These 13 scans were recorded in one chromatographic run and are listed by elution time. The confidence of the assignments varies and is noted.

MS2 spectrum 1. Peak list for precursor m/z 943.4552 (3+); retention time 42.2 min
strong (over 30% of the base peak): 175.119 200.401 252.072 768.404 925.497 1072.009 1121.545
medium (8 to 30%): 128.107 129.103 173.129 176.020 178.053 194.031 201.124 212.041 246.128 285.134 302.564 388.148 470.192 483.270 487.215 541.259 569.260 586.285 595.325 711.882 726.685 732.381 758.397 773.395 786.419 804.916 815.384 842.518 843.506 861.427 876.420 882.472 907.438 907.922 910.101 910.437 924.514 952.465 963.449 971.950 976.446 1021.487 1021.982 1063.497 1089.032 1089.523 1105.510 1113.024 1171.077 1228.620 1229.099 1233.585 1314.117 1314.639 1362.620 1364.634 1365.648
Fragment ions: 175.12 [y1]; 595.33 [y5]; 732.38 [y6]; 861.43 [y7]; 976.45 [y8]; 1105.51 [y9]; 1233.59 [y10]; 1362.62 [y11]; 907.44 [y15++]; 971.95 [y16++]; 1021.49 [y17++]; 1072.01 [y18++]; 1121.55 [y19++]; 1171.08 [y20++]; 1314.12 [y23++]; 876.42 [y23+++]; 1364.63 [y24++]; 910.10 [y24+++]; 201.12 [b2]; 487.22 [b5]; 586.29 [b6]; 963.45 [y16-NH3++]; 1063.50 [y18-NH3++]; 1113.02 [y19-NH3++]; 470.19 [b5-NH3]; 569.26 [b6-NH3]; 768.40 [b8-H2O]; 173.13 [a2]; 388.15 [internal TGDN]; 910.44 [y24+++ isotope]; 1021.98 [y17++ isotope]
Peptide candidates: {"VTGDNVVTVEGKHEEKEDEHGYISR selected as M+1": "almost certain, 99%"}
Formula: C119H187N35O45 | Share of listed intensity explained: 51% | Bonds covered: 16 of 24 | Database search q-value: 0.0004 | Protein match: Uncharacterized protein (GEV33_004756, A0A8J6HFV5) | Position in protein: 1333-1357 | Taxon: Tenebrio molitor

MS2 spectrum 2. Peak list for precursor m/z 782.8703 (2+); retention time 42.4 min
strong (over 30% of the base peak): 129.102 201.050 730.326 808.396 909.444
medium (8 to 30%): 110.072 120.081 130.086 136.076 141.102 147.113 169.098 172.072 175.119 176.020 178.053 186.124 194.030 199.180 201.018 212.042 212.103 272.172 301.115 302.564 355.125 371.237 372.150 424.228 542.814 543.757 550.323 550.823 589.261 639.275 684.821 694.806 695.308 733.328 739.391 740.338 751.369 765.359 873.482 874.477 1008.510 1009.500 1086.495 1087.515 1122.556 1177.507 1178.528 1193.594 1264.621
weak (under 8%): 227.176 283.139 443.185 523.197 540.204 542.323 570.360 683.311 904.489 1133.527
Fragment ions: 175.12 [y1]; 371.24 [y3]; 751.37 [y7]; 808.40 [y8]; 909.44 [y9]; 1008.51 [y10]; 1122.56 [y11]; 1193.59 [y12]; 1264.62 [y13]; 172.07 [b2]; 301.12 [b3]; 372.15 [b4]; 443.19 [b5]; 355.13 [b4-NH3]; 540.20 [b6-NH3]; 639.28 [b7-NH3]
Peptide candidates: {"GNEAANVTGPN(-17.03)GEPVR": "more likely than not, 70%"}

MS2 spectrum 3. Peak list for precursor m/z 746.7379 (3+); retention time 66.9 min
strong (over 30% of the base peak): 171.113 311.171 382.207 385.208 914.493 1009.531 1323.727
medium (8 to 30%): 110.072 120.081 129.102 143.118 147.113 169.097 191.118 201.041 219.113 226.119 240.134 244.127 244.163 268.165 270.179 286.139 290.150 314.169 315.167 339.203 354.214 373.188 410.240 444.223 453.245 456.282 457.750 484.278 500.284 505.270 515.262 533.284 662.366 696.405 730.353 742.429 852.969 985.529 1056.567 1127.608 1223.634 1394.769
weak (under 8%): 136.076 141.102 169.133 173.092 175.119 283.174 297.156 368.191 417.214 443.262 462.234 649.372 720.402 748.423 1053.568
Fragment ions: 147.11 [y1]; 914.49 [y9]; 457.75 [y9++]; 985.53 [y10]; 1056.57 [y11]; 1127.61 [y12]; 662.37 [y14++]; 1394.77 [y15]; 852.97 [y19++]; 219.11 [b2]; 290.15 [b3]; 462.23 [b5]; 129.10 [y1-H2O]; 373.19 [b4-H2O]; 444.22 [b5-H2O]; 515.26 [b6-H2O]; 191.12 [a2]; 226.12 [internal AAT-H2O]; 240.13 [internal AAP]; 244.13 [internal AAT]; 268.17 [internal APV]; 311.17 [internal AAPA]; 315.17 [internal AATA]; 339.20 [internal AAPV]; 382.21 [internal PAAAA]; 410.24 [internal PVAAA]; 120.08 [Imm-F]
Peptide candidates: {"FAATAAPAAAAPVAAAPAAAAKEEK selected as M+1": "almost certain, 99%"}
Formula: C100H161N27O31 | Share of listed intensity explained: 44% | Bonds covered: 11 of 24 | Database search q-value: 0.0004 | Protein match: Large ribosomal subunit protein uL10 (GEV33_013361, A0A8J6H722) | Position in protein: 295-319 | Taxon: Tenebrio molitor

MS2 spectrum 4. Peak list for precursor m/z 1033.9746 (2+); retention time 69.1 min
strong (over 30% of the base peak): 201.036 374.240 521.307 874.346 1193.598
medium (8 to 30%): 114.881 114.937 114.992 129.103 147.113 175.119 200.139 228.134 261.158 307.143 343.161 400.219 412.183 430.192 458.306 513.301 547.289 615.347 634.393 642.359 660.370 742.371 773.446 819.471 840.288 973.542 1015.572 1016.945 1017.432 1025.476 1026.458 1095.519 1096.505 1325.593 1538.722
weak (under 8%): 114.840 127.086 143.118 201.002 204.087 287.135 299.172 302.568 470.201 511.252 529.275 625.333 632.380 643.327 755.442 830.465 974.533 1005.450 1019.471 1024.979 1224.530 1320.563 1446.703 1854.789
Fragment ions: 175.12 [y1]; 458.31 [y4]; 1193.60 [y10]; 874.35 [b7]; 1320.56 [b11]
Peptide candidates: {"(+57.02)-RPSSNC(+57.02)DPYSVC(+57.02)EALVR": "less likely, 20%", "RPSSNC(+57.02)D(+57.02)PYSVC(+57.02)EALVR": "less likely, 10%"}

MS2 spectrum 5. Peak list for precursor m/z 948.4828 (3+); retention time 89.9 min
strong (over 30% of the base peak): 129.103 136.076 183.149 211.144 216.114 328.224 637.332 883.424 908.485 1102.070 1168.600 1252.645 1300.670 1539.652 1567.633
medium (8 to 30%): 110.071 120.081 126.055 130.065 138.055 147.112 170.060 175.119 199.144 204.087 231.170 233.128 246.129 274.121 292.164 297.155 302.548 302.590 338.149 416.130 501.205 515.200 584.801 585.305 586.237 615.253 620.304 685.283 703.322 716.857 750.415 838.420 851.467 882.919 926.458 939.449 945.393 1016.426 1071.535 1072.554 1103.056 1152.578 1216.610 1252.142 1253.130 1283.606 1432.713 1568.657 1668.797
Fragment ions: 175.12 [y1]; 637.33 [y5]; 750.42 [y6]; 851.47 [y7]; 908.49 [y8]; 1071.54 [y9]; 1168.60 [y10]; 584.80 [y10++]; 1102.07 [y21++]; 1216.61 [y23++]; 1252.14 [y24++]; 1300.67 [y25++]; 838.42 [b16++]; 1152.58 [b22++]; 620.30 [y5-NH3]; 216.11 [a1]; 297.16 [internal PAQ]; 136.08 [Imm-Y]; 585.31 [y10++ isotope]; 1252.65 [y24++ isotope]
Peptide candidates: {"(+57.02)-WPAQTPVRPGAQGSANPYGTIPTTYR": "less likely, 35%"}

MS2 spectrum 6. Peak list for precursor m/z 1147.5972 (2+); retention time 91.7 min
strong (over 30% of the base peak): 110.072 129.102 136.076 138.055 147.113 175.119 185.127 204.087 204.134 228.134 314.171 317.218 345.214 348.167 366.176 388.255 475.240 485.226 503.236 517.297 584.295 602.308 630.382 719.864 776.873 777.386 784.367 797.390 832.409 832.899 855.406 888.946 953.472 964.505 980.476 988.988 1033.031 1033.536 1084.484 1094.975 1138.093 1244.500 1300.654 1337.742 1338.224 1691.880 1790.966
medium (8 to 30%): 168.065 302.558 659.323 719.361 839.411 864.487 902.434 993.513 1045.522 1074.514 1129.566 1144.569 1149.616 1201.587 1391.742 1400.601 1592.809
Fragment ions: 147.11 [y1]; 204.13 [y2]; 317.22 [y3]; 388.26 [y4]; 517.30 [y5]; 630.38 [y6]; 864.49 [y8]; 993.51 [y9]; 1149.62 [y11]; 1391.74 [y13]; 1691.88 [y16]; 1790.97 [y17]; 964.51 [y18++]; 1033.03 [y19++]; 366.18 [b3]; 503.24 [b4]; 602.31 [b5]; 659.32 [b6]; 902.43 [b8]; 1144.57 [b10]; 1201.59 [b11]; 1300.65 [b12]; 832.41 [b15++]; 888.95 [b16++]; 953.47 [b17++]; 988.99 [b18++]; 1045.52 [b19++]; 129.10 [y1-H2O]; 348.17 [b3-H2O]; 485.23 [b4-H2O]; 584.30 [b5-H2O]; 980.48 [b18-NH3++]; 475.24 [a4]; 1138.09 [precursor-H2O++]; 185.13 [internal AL]; 314.17 [internal ALE]; 110.07 [Imm-H]; 136.08 [Imm-Y]; 1033.54 [y19++ isotope]
Peptide candidates: {"EVHHVGKDELGVEYALEAIGK selected as M+1": "almost certain, 99%"}
Formula: C102H161N27O33 | Share of listed intensity explained: 67% | Bonds covered: 16 of 20 | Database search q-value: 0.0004 | Protein match: Apolipophorin (GEV33_014302, A0A8J6LD42) | Position in protein: 997-1017 | Taxon: Tenebrio molitor

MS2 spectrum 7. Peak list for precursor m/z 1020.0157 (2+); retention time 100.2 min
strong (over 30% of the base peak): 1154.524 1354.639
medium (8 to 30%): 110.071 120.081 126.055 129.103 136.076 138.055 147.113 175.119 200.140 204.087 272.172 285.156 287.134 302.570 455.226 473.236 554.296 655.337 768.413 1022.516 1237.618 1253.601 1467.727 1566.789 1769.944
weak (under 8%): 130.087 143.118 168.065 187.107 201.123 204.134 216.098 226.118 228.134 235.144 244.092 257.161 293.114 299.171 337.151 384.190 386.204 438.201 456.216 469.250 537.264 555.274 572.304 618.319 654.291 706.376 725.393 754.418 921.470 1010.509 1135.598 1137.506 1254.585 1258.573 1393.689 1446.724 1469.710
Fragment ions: 175.12 [y1]; 1154.52 [y9]; 1253.60 [y10]; 1354.64 [y11]; 1467.73 [y12]; 1566.79 [y13]; 187.11 [b2]; 473.24 [b5]; 572.30 [b6]; 1137.51 [y9-NH3]; 384.19 [b4-H2O]; 455.23 [b5-H2O]; 456.22 [b5-NH3]; 554.30 [b6-H2O]; 555.27 [b6-NH3]; 201.12 [internal VT]; 216.10 [internal TN]; 285.16 [internal NAV]; 287.13 [internal TNA]; 386.20 [internal VTNA]; 120.08 [Imm-F]; 136.08 [Imm-Y]
Peptide candidates: {"SVTNAVITVPAYFND(+57.02)SQR": "less likely, 35%"}

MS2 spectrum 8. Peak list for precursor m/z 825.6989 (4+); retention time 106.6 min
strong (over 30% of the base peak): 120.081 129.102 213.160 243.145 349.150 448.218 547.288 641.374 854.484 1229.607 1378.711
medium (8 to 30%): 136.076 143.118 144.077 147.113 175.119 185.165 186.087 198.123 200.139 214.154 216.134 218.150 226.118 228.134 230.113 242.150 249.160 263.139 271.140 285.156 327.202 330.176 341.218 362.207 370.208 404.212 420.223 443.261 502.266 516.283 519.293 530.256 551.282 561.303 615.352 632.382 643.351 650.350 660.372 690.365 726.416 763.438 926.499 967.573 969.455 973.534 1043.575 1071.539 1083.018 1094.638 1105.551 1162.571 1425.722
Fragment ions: 147.11 [y1]; 218.15 [y2]; 404.21 [y4]; 551.28 [y5]; 650.35 [y6]; 763.44 [y7]; 926.50 [y8]; 1229.61 [y11]; 1425.72 [y13]; 1071.54 [y19++]; 216.13 [b2]; 330.18 [b3]; 443.26 [b4]; 129.10 [y1-H2O]; 200.14 [y2-H2O]; 198.12 [b2-H2O]; 726.42 [b13-NH3++]; 327.20 [internal VIN]; 341.22 [internal NIL]; 120.08 [Imm-F]; 136.08 [Imm-Y]
Peptide candidates: {"SKNILFVINKPDVYKNPVSDTYIVFGEAK selected as M+1": "highly likely, 90%"}
Formula: C154H240N36O44 | Share of listed intensity explained: 30% | Bonds covered: 13 of 28 | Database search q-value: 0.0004 | Protein match: NAC-A/B domain-containing protein (GEV33_013183, A0A8J6H7E5) | Position in protein: 96-124 | Taxon: Tenebrio molitor

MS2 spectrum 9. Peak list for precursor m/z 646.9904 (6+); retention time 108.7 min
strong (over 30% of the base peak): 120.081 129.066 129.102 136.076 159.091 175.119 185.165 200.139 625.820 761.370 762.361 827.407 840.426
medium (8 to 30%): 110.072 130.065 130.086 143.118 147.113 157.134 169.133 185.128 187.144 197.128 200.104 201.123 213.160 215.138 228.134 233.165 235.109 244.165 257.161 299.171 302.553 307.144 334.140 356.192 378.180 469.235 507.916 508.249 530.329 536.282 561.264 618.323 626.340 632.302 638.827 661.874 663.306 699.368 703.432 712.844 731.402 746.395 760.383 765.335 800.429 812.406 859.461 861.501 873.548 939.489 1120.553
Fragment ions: 147.11 [y1]; 307.14 [y2]; 378.18 [y3]; 699.37 [y6]; 469.24 [y8++]; 663.31 [y11++]; 712.84 [y12++]; 761.37 [y13++]; 507.92 [y13+++]; 129.07 [b2]; 200.10 [b3]; 561.26 [b6]; 632.30 [b7]; 859.46 [b17++]; 129.10 [y1-H2O]; 130.09 [y1-NH3]; 299.17 [internal VAQ]; 334.14 [internal ADF]; 110.07 [Imm-H]; 120.08 [Imm-F]; 136.08 [Imm-Y]; 508.25 [y13+++ isotope]
Peptide candidates: {"GAADFVAQVIVLNHPGQISN(+0.98)GYTPVLDC(+57.02)HTAHIAC(+57.02)K selected as M+2": "more likely than not, 80%", "GAADFVAQVIVLN(+0.98)HPGQISNGYTPVLDC(+57.02)HTAHIAC(+57.02)K selected as M+2": "less likely, 5%"}
Protein match: Elongation factor 1-alpha (GEV33_003475, A0A8J6HPS7) | Position in protein: 2120-2155 | Taxon: Tenebrio molitor

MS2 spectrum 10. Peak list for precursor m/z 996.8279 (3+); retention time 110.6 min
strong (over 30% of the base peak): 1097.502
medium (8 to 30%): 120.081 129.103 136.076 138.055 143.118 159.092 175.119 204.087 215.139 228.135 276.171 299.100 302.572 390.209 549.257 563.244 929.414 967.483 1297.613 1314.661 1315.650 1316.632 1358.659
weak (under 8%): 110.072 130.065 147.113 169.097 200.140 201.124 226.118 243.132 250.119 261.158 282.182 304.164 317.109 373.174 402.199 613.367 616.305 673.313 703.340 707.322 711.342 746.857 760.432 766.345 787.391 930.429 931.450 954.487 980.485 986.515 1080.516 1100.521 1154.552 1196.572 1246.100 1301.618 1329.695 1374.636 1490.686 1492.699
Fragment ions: 175.12 [y1]; 390.21 [y3]; 766.35 [y6]; 929.41 [y7]; 1097.50 [y9]; 549.26 [y9++]; 1196.57 [y10]; 1297.61 [y11]; 243.13 [b2]; 707.32 [b6]; 711.34 [b13++]; 1492.70 [b14]; 746.86 [b14++]; 787.39 [b15-H2O++]; 215.14 [a2]; 169.10 [internal PA]; 201.12 [internal VT]; 299.10 [internal NDS-H2O]; 317.11 [internal NDS]; 373.17 [internal VSDA]; 120.08 [Imm-F]; 136.08 [Imm-Y]
Peptide candidates: {"EIAETYLGDKVSDAVVTVPAYFNDSQR selected as M+1": "highly likely, 90%"}
Formula: C132H203N33O46 | Share of listed intensity explained: 46% | Bonds covered: 11 of 26 | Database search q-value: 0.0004 | Protein match: Heat shock protein 70 (GEV33_009850, A0A8J6HEA0) | Position in protein: 112-138 | Taxon: Tenebrio molitor

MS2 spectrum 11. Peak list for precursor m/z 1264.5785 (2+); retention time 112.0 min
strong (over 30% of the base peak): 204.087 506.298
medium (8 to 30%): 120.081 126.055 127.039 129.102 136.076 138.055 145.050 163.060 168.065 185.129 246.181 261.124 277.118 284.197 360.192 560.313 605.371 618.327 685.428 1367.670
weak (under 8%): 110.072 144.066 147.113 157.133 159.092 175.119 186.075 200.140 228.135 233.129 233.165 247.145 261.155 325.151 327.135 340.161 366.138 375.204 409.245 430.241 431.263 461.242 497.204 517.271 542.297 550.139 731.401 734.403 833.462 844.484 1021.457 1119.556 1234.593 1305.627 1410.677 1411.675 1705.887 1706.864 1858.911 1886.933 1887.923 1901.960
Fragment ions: 147.11 [y1]; 246.18 [y2]; 409.25 [y3]; 506.30 [y4]; 605.37 [y5]; 734.40 [y6]; 1119.56 [y10]; 1234.59 [y11]; 1305.63 [y12]; 185.13 [b2]; 284.20 [b3]; 431.26 [b4]; 560.31 [b5]; 129.10 [y1-H2O]; 542.30 [b5-H2O]; 157.13 [a2]; 360.19 [internal VPY]; 550.14 [internal C(+57.02)C(+57.02)ND]; 120.08 [Imm-F]; 136.08 [Imm-Y]
Peptide candidates: {"ALVFELC(+57.02)C(+57.02)NDADGNDVEVPYVK selected as M+1": "almost certain, 98%"}
Formula: C109H167N27O38S2 | Share of listed intensity explained: 43% | Bonds covered: 13 of 21 | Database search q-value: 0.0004 | Protein match: E1 ubiquitin-activating enzyme (GEV33_010081, A0A8J6H6A9) | Position in protein: 1325-1346 | Taxon: Tenebrio molitor

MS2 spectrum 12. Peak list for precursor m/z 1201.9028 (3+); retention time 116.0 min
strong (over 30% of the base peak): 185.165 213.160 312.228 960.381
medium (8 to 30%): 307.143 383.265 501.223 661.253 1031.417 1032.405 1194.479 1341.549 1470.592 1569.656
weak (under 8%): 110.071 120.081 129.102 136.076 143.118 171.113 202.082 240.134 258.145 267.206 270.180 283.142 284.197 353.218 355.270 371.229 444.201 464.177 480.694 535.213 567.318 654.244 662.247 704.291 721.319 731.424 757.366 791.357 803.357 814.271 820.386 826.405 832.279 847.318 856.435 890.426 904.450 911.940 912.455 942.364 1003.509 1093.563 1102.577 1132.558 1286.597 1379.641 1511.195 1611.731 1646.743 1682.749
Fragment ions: 307.14 [y2]; 444.20 [y3]; 501.22 [y4]; 661.25 [y5]; 960.38 [y7]; 480.69 [y7++]; 1031.42 [y8]; 1194.48 [y9]; 1341.55 [y10]; 1470.59 [y11]; 1569.66 [y12]; 1682.75 [y13]; 1379.64 [y23++]; 1646.74 [y28++]; 213.16 [b2]; 312.23 [b3]; 383.27 [b4]; 911.94 [b17++]; 129.10 [y1-H2O]; 567.32 [b6-NH3]; 185.17 [a2]; 355.27 [a4]; 143.12 [internal VA-CO]; 171.11 [internal VA]; 202.08 [internal SN]; 240.13 [internal VAS-H2O]; 258.15 [internal VAS]; 284.20 [internal LVA]; 371.23 [internal LVAS]; 464.18 [internal SNFD]; 654.24 [internal P(+15.99)WC(+57.02)GH]; 814.27 [internal P(+15.99)WC(+57.02)GHC(+57.02)]; 110.07 [Imm-H]; 120.08 [Imm-F]; 136.08 [Imm-Y]
Peptide candidates: {"VLVASNFDSVVFDADKDVLVEFYAP(+15.99)WC(+57.02)GHC(+57.02)K": "more likely than not, 70%"}

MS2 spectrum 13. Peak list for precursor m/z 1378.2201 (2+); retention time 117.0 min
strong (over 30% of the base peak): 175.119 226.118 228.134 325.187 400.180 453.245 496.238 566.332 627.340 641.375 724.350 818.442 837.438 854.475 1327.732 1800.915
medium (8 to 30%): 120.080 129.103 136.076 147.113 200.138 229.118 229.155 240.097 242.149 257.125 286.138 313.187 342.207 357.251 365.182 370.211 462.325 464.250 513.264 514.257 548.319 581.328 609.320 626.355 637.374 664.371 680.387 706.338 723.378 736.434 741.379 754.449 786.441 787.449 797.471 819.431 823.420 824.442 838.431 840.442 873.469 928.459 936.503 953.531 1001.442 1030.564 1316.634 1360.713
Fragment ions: 147.11 [y1]; 357.25 [y3]; 786.44 [y7]; 873.47 [y8]; 1800.92 [y16]; 228.13 [b2]; 400.18 [b4]; 513.26 [b5]; 626.36 [b6]; 741.38 [b7]; 854.48 [b8]; 953.53 [b9]; 129.10 [y1-H2O]; 496.24 [b5-NH3]; 609.32 [b6-NH3]; 723.38 [b7-H2O]; 724.35 [b7-NH3]; 837.44 [b8-NH3]; 936.50 [b9-NH3]; 200.14 [a2]; 286.14 [internal LGD]; 787.45 [y7 isotope]
Peptide candidates: {"NLGDLIDLVPSLC(+57.02)EDLLSSVDQPLK selected as M+2": "highly likely, 90%"}
Formula: C120H201N29O42S | Share of listed intensity explained: 38% | Bonds covered: 11 of 24 | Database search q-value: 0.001 | Protein match: F-actin-capping protein subunit beta (GEV33_009057, A0A8J6HFJ3) | Position in protein: 24-48 | Taxon: Tenebrio molitor

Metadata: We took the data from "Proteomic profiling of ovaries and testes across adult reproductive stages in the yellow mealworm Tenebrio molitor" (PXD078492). Organism of origin: Tenebrio molitor. Conditions of this sample: material: ovary; time: 1 days post-eclosion. Protease used: trypsin. Which instrument and fragmentation? Q Exactive HF and HCD.